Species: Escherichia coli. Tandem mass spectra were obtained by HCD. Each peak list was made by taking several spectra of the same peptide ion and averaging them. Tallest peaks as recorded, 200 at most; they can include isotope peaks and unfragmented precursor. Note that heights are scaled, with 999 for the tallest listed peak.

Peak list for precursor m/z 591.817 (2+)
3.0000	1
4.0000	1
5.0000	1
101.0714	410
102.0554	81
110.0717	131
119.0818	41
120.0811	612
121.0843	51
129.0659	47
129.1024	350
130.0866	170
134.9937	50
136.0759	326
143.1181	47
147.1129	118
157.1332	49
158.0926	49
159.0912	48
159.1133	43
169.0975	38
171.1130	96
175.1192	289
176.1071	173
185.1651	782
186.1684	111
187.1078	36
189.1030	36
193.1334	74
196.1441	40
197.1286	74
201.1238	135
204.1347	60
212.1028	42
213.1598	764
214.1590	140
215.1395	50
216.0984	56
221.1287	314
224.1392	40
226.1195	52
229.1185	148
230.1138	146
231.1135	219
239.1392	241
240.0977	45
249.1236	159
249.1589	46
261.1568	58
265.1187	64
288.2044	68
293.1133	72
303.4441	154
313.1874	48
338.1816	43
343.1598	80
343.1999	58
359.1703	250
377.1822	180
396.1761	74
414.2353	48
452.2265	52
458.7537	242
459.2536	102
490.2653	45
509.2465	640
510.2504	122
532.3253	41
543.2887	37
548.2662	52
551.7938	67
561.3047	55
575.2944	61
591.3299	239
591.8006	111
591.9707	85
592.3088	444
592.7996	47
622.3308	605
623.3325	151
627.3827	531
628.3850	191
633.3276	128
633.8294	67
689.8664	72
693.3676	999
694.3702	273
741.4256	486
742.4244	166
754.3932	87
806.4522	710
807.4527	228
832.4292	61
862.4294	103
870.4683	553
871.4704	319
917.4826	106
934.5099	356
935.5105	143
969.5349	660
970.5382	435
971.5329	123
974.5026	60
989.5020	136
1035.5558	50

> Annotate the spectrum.
175.1192 is y(1), 338.1816 is y(2), 452.2265 is y(3), 509.2465 is y(4), 622.3308 is y(5), 693.3676 is y(6), 806.4522 is y(7), 934.5099 is y(8), 1035.5558 is y(9), 249.1236 is b(2), 377.1822 is b(3), 490.2653 is b(4), 561.3047 is b(5), 158.0926 is y(1)-NH3, 917.4826 is y(8)-NH3, 231.1135 is b(2)-H2O, 359.1703 is b(3)-H2O, 543.2887 is b(5)-H2O, 221.1287 is a(2), 143.1181 is int LG-CO, 171.1130 is int LG, 212.1028 is int TQ-H2O, 230.1138 is int TQ, 313.1874 is int QLA, 343.1999 is int TQL, 414.2353 is int TQLA, 101.0714 is imm. Q, 120.0811 is imm. F, 136.0759 is imm. Y, 121.0843 is imm. F isotope, 510.2504 is y(4) isotope, 623.3325 is y(5) isotope, 694.3702 is y(6) isotope, 807.4527 is y(7) isotope, 935.5105 is y(8) isotope

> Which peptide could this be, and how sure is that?
FTQLALGNYR
Conf.: almost certain
Other possibilities: none found

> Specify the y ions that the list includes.
y1, y2, y3, y4, y5, y6, y7, y8 and y9.